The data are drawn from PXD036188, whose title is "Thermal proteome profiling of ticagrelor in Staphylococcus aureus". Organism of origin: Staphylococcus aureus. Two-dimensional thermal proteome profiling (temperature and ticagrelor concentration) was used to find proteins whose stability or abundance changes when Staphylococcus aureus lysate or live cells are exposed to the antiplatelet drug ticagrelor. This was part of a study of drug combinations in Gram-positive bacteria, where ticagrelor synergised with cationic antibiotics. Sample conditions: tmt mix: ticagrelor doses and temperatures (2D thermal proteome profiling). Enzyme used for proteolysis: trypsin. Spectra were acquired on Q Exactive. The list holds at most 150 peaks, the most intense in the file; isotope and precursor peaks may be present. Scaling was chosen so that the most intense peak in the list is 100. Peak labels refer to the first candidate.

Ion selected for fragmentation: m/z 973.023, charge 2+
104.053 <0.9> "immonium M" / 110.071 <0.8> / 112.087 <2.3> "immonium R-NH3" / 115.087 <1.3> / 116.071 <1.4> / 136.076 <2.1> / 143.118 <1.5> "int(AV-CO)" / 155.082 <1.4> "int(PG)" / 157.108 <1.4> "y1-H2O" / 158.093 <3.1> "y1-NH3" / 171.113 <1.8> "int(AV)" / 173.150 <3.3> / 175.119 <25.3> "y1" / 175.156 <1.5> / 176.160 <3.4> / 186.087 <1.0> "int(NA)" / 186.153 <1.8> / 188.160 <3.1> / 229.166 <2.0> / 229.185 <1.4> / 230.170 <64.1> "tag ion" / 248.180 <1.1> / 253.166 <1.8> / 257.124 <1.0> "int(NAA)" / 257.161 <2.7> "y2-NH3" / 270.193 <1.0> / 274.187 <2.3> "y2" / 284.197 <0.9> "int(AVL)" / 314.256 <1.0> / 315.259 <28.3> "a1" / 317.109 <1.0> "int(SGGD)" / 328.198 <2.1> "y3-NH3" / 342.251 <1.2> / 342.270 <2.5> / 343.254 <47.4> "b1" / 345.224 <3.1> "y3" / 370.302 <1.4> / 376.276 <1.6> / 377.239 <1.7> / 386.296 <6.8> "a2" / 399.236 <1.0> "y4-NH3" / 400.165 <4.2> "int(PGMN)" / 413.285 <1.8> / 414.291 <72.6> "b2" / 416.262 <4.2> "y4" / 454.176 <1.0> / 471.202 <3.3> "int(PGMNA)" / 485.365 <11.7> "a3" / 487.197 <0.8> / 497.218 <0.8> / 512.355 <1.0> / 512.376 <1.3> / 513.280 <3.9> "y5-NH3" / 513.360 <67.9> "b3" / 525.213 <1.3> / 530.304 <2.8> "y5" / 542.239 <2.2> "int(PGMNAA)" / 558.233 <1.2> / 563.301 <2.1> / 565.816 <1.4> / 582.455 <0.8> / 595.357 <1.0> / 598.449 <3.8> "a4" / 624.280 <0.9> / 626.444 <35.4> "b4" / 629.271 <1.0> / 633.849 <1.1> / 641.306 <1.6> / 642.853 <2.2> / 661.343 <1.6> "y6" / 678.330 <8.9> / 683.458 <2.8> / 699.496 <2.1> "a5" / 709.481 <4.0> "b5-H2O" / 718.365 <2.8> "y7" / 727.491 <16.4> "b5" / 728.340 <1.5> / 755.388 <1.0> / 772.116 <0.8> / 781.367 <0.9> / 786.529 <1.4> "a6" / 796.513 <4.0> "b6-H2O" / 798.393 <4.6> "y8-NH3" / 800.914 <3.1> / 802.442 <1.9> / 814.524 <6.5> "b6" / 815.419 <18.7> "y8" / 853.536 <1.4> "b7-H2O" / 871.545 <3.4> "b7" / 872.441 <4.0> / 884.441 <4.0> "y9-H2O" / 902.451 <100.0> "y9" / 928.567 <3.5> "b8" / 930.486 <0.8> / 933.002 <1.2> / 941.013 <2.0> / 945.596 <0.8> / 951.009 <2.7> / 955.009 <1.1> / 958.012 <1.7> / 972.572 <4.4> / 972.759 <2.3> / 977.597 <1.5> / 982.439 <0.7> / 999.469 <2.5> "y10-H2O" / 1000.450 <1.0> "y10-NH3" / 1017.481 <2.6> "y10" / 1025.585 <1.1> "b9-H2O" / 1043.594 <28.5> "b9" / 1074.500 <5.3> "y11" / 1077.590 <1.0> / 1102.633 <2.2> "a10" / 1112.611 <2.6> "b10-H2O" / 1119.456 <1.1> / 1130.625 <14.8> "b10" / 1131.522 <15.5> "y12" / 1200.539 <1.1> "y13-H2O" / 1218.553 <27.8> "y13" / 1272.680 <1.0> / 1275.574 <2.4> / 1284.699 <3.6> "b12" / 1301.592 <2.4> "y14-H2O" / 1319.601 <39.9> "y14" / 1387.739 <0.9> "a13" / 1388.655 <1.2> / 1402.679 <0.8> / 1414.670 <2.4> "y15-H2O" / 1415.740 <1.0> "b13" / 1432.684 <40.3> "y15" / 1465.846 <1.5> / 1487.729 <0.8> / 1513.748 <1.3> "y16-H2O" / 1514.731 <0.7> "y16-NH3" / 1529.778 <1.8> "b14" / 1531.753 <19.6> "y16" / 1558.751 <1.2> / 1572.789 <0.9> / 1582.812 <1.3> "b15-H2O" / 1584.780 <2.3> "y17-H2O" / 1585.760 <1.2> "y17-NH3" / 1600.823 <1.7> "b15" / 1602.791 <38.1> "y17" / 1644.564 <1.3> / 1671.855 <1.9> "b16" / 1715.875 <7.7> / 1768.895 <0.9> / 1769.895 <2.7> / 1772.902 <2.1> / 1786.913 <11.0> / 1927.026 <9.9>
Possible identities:
#1 (tmt)-IAVLTSGGDSPGMNAAVR [almost certain, 99%]
Elemental formula: C79[13C]4H142N23[15N]O27S | Theoretical neutral mass: 1944.0302 Da | Share of listed intensity explained: 85% | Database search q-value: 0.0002 | Taxon: Staphylococcus aureus | Neutral mass: 1944.031 Da